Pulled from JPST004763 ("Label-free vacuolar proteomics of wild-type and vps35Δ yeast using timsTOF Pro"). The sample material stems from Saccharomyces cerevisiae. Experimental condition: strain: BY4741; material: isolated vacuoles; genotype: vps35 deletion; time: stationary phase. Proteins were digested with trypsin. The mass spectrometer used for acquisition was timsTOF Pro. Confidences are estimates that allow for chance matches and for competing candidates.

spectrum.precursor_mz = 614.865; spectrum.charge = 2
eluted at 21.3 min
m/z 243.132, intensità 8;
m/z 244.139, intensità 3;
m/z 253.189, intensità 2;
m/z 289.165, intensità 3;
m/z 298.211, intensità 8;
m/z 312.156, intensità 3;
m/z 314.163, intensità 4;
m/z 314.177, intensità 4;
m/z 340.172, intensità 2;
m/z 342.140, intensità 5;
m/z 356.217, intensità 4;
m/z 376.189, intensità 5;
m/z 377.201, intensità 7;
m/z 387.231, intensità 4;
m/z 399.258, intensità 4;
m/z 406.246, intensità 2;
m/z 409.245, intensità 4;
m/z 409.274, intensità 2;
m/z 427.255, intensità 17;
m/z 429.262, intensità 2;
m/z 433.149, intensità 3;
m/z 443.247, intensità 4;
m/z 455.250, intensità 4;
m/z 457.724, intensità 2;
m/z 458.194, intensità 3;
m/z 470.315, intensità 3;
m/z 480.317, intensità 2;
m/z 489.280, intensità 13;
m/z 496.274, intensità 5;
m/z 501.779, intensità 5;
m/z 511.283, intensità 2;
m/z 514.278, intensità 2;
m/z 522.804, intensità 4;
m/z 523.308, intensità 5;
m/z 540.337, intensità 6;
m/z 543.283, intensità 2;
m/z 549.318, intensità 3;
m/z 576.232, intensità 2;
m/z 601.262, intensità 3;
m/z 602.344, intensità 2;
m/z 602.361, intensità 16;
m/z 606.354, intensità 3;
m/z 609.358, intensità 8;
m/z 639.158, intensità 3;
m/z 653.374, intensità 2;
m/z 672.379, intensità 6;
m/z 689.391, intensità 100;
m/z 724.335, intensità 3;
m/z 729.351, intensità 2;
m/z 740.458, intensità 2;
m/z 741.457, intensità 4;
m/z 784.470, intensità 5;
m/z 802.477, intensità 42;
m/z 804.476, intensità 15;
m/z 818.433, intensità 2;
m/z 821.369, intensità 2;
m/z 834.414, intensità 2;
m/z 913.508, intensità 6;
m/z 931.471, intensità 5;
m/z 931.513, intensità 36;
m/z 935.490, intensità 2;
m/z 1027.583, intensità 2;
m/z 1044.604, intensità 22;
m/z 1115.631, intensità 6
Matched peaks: 289.165 (y2 +NR) | 376.189 (y3 +S) | 489.280 (y4 +L) | 602.361 (y5 +L) | 689.391 (y6 +S) | 802.477 (y7 +I) | 931.513 (y8 +E) | 1044.604 (y9 +I) | 522.804 (y9++) | 1115.631 (y10 +A) | 298.211 (b3 +IAI) | 427.255 (b4 +E) | 540.337 (b5 +I) | 740.458 (b7 +SL) | 784.470 (y7-H2O) | 913.508 (y8-H2O) | 1027.583 (y9-NH3) | 549.318 (y10-H2O++) | 409.245 (b4-H2O) | 609.358 (b6-H2O) | 399.258 (a4) | 606.354 (precursor-NH3++) | 243.132 (int(IE)) | 356.217 (int(IEI)) | 443.247 (int(IEIS))
Candidate: IAIEISLLSNR
Confidence: almost certain, 99%
Formula: C54H97N15O17
Share of listed intensity explained: 71%
Backbone bonds with an ion: 9 of 10
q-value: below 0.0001
Protein: Dehydrodolichyl diphosphate synthase complex subunit NUS1 (NUS1, Q12063)
Position in protein: 266-276
Species: Saccharomyces cerevisiae
Order taken from the database: N10-R11